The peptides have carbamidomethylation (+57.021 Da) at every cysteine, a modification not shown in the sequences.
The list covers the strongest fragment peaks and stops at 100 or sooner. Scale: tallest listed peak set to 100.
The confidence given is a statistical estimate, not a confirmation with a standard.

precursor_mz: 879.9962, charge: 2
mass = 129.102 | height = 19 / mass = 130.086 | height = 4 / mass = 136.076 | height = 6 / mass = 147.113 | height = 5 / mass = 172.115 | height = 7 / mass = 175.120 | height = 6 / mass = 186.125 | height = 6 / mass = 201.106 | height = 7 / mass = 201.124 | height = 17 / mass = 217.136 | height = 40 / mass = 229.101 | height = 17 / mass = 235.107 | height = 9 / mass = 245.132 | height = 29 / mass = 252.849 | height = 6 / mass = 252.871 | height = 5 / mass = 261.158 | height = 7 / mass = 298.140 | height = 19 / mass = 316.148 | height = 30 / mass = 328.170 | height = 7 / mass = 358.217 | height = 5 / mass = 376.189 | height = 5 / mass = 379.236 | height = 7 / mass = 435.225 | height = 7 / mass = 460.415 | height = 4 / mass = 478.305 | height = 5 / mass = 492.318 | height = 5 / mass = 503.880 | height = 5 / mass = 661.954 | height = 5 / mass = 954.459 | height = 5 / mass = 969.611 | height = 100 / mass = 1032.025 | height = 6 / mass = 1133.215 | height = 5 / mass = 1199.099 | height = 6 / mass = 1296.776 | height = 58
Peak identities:
| m/z | ion |
|---|---|
| 147.113 | y1+ +K |
| 478.305 | y4+ +FLA |
| 969.611 | y9+ |
| 1296.776 | y12+ +PMV |
| 201.124 | b2+ +VT |
| 316.148 | b3+ +D |
| 129.102 | y1-H2O+ |
| 130.086 | y1-NH3+ |
| 298.140 | b3-H2O+ |
| 201.106 | internal PM-CO |
| 229.101 | internal PM |
| 261.158 | internal LF |
| 328.170 | internal PMV |
| 379.236 | internal PPLA |
| 492.318 | internal PPLAL |
Interpretation: VTDFPMVPPLALFLAK
Reliability: fairly high
Modified residues: none | Formula: C86H135N17O20S | Precursor mass error: -0.7 ppm | Share of listed intensity explained: 65% | Backbone bonds with an ion: 6 of 15 | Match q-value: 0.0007 | Residues whose order the peaks leave open: V1-T2, P5-V7, P8-L12, F13-A15

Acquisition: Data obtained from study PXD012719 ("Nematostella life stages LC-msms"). Species: Nematostella vectensis. The protease used was trypsin. The instrument was Q Exactive. Where isotope peaks gave a fragment's charge, it was converted to its singly charged m/z.